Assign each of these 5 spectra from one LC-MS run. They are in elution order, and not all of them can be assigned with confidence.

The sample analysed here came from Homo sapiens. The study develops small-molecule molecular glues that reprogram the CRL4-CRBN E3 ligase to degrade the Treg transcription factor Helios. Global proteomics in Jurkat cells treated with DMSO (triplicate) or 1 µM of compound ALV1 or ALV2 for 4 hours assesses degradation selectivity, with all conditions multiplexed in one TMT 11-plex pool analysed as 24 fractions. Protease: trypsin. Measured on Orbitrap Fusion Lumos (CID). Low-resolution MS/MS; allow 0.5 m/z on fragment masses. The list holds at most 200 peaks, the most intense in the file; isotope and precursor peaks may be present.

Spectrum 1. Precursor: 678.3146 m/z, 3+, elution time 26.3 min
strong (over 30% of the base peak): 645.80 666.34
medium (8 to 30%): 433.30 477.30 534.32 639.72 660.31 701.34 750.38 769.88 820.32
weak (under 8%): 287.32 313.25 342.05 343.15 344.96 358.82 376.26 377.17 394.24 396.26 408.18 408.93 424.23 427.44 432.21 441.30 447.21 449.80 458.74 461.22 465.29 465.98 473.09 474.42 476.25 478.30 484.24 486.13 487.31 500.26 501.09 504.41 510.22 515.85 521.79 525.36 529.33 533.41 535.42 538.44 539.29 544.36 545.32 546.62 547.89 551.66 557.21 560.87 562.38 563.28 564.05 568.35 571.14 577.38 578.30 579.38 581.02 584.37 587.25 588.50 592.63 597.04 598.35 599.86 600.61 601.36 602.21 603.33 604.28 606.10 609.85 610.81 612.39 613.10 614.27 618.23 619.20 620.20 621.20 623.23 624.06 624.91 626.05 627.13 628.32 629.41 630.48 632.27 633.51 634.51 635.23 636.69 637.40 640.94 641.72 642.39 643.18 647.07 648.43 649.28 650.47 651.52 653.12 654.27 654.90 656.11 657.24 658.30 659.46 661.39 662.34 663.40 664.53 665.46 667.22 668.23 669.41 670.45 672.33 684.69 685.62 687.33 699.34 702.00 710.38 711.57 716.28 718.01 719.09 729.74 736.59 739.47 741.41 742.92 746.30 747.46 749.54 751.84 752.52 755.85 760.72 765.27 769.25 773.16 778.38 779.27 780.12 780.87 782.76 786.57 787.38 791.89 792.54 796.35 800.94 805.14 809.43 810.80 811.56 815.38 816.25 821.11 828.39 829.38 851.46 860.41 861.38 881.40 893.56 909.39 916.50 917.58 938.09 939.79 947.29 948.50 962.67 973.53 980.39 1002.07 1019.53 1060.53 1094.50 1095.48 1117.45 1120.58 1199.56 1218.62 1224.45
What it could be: no peptide assigned

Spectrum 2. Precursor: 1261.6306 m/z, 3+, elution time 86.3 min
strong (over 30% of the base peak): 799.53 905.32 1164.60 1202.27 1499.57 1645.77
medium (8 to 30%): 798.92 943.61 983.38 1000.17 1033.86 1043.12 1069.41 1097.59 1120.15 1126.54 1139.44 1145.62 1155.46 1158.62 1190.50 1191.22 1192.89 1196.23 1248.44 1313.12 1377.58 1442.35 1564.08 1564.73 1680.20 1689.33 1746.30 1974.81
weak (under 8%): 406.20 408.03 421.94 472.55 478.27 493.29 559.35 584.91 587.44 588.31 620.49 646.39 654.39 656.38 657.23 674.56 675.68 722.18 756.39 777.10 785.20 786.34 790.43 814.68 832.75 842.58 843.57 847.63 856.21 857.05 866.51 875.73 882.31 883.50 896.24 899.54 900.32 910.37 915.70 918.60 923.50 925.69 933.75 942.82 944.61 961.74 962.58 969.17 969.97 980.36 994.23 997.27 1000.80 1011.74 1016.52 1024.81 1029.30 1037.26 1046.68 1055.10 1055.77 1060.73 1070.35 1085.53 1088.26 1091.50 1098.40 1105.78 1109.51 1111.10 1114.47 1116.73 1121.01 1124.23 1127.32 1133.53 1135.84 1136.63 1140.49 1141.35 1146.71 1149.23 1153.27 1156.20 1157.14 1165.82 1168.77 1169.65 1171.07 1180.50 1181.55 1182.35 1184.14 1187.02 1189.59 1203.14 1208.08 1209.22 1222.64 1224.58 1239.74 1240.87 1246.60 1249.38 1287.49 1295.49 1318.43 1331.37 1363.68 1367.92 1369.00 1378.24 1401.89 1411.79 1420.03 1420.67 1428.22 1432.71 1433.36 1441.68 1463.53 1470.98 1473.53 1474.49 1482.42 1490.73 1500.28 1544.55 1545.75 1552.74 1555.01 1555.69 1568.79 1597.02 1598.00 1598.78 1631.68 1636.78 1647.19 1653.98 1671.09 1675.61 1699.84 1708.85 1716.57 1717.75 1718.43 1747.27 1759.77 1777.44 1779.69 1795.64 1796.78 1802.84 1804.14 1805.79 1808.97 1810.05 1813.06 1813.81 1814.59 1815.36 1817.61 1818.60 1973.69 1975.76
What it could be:
* (tmt)-K(tmt)SPATPQ(deam)AK(tmt)PDGVTATAADEEEDEYSGGLC(cam) (confidence 0.80)
* (tmt)-K(tmt)SPATPQAK(tmt)PDGVTATAADEEEDEYSGGLC(cam) via the M+1 peak (confidence 0.10)
Explained peaks, assuming the first:
y5: 493.29
b1: 587.44
b1 isotope: 588.31
b2: 674.56
b2 isotope: 675.68
y7: 785.20
y7 isotope: 786.34
b9++: 799.53
b4: 842.58
b4 isotope: 843.57
b11++: 905.32
b5: 943.61
b5 isotope: 944.61
b23+++: 1000.17
y9: 1029.30
b15++: 1069.41
b25+++: 1097.59
b16++: 1120.15
b26+++: 1126.54
b27+++: 1145.62
b17++: 1155.46
y10: 1158.62
b28+++: 1164.60
b18++: 1191.22
b29+++: 1202.27
y11: 1287.49
b20++: 1313.12
b21++: 1377.58
y25++: 1420.67
b22++: 1442.35
b23++: 1499.57
y14: 1544.55
b24++: 1564.08
b9: 1598.00
b25++ or y15: 1645.77
b26-H2O++: 1680.20
b26++: 1689.33
b28++: 1746.30
y19: 1973.69
y19 isotope: 1974.81

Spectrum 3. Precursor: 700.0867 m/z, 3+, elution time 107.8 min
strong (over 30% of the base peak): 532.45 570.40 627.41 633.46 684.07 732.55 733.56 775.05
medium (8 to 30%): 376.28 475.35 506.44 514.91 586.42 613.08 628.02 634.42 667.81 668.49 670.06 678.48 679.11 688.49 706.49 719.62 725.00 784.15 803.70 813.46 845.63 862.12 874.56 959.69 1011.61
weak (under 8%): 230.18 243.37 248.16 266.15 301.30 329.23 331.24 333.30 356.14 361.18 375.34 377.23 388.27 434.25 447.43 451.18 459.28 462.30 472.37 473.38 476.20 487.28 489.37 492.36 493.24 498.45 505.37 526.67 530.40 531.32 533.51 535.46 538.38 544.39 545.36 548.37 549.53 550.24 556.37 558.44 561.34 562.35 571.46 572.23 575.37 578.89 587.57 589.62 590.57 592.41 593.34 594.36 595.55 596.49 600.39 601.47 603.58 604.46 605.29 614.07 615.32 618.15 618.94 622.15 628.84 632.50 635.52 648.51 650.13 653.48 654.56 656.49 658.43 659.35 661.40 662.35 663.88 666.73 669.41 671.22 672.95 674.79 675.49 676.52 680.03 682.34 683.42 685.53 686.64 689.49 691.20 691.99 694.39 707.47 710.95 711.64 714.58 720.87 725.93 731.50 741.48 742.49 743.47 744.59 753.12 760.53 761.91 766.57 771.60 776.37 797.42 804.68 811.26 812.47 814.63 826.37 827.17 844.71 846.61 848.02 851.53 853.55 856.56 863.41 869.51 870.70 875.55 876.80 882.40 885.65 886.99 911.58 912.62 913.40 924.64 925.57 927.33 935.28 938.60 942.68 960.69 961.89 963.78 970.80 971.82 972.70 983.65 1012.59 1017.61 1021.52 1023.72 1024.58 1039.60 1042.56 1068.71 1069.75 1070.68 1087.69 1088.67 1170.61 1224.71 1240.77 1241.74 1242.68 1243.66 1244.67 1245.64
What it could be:
* (tmt)-VYTIPAHQNLVTGVK(tmt) (confidence 0.99)
Mass error: +1.5 ppm
Explained intensity: 61%
Explained peaks:
b1: 329.23
y1: 376.28
y1 isotope: 377.23
y2: 475.35
y2 isotope: 476.20
b2: 492.36
b2 isotope: 493.24
b7++: 506.44
y3: 532.45
y3 isotope: 533.51
y8++: 544.39
b8++: 570.40
b3-H2O: 575.37
b3: 593.34
b3 isotope: 594.36
y9++: 613.08
b9++: 627.41
y4: 633.46
y4 isotope: 634.42
a4: 678.48
b10++: 684.07
b4: 706.49
b4 isotope: 707.47
y5: 732.55
b11++: 733.56
b12-H2O++: 775.05
b12++: 784.15
b13++: 812.47
y6: 845.63
b14++: 862.12
b6: 874.56
b6 isotope: 875.55
y14++: 885.65
y7: 959.69
y7 isotope: 960.69
b7: 1011.61
b7 isotope: 1012.59
y8: 1087.69
y8 isotope: 1088.67
y9: 1224.71

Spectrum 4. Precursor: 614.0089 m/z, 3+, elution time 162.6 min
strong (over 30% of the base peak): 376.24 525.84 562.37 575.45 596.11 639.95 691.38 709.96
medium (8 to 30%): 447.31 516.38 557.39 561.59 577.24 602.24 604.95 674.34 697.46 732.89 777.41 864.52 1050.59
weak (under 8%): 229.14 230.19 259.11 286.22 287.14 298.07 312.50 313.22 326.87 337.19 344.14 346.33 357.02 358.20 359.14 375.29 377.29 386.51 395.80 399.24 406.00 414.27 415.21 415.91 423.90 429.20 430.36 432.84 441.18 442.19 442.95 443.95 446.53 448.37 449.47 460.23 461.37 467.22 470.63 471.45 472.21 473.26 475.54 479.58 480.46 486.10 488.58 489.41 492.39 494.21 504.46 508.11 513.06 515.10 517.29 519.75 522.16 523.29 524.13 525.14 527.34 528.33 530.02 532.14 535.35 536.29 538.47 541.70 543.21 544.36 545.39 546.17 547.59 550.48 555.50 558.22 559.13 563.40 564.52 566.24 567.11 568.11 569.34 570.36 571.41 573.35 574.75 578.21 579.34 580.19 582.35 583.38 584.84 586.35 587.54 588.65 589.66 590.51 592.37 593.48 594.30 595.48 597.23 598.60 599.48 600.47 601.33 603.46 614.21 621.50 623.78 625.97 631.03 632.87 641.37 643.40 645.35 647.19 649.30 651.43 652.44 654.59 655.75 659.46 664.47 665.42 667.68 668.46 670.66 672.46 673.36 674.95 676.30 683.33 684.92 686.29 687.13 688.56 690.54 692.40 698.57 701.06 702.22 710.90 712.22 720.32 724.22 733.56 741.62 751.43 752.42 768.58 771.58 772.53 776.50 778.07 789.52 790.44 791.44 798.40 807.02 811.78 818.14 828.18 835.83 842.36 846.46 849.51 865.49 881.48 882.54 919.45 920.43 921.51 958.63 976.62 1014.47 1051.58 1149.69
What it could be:
* (tmt)-SLFSSIGEVES(fo)AK(tmt) (confidence 0.90)
Mass error: +0.9 ppm
Explained intensity: 48%
Explained peaks:
y1: 376.24
y1 isotope: 377.29
y2: 447.31
y2 isotope: 448.37
b8++: 525.84
y3-H2O: 544.36
y3: 562.37
y3 isotope: 563.40
b9++: 575.45
b3: 577.24
b3 isotope: 578.21
b10++: 639.95
b4: 664.47
b4 isotope: 665.42
y4-H2O: 673.36
y4-NH3: 674.34
y4: 691.38
y4 isotope: 692.40
b11++: 697.46
b12++: 732.89
b5: 751.43
b5 isotope: 752.42
y5: 790.44
y5 isotope: 791.44
b6: 864.52
b6 isotope: 865.49
b7: 921.51
b8: 1050.59
b8 isotope: 1051.58
b9: 1149.69

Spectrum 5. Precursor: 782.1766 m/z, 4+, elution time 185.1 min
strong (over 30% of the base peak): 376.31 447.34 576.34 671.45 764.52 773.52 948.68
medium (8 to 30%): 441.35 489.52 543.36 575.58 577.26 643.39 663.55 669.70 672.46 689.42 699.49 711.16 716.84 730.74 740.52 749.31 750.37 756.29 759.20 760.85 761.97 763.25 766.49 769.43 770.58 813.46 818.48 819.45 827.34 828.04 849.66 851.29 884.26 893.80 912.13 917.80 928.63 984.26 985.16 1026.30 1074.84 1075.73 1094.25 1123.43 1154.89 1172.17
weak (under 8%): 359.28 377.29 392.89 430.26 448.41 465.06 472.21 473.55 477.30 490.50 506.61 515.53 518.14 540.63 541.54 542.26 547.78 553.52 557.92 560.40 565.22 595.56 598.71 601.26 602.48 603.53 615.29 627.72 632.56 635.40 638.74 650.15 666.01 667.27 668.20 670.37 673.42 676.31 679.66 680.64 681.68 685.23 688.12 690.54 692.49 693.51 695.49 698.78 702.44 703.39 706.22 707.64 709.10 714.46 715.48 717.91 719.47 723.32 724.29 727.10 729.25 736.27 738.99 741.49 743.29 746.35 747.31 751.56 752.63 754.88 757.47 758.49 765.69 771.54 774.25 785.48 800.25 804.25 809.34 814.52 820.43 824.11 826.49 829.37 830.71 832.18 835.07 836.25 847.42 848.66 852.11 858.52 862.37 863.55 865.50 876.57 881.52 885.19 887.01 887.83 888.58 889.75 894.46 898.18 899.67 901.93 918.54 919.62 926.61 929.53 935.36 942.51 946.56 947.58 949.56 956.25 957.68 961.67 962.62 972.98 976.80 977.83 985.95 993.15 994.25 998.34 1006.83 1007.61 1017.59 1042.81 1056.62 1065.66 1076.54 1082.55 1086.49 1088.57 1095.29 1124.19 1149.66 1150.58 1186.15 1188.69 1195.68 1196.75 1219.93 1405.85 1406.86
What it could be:
* (tmt)-AELQLPPPPPPGHYGAWAAQELQ(deam)AK(tmt) (confidence 0.95)
Mass error: +0.7 ppm
Explained intensity: 26%
Explained peaks:
y1: 376.31
y1 isotope: 377.29
b2: 430.26
y2: 447.34
y2 isotope: 448.41
b3: 543.36
y3: 576.34
y3 isotope: 577.26
a4: 643.39
b4: 671.45
y4: 689.42
y4 isotope: 690.54
y18+++: 716.84
y19+++: 749.31
b5-H2O: 766.49
y5: 818.48
y21+++: 819.45
b6: 881.52
y6: 946.56
y6 isotope: 947.58
y17++: 1026.30
y18++: 1074.84
y19++: 1123.43
b20++: 1154.89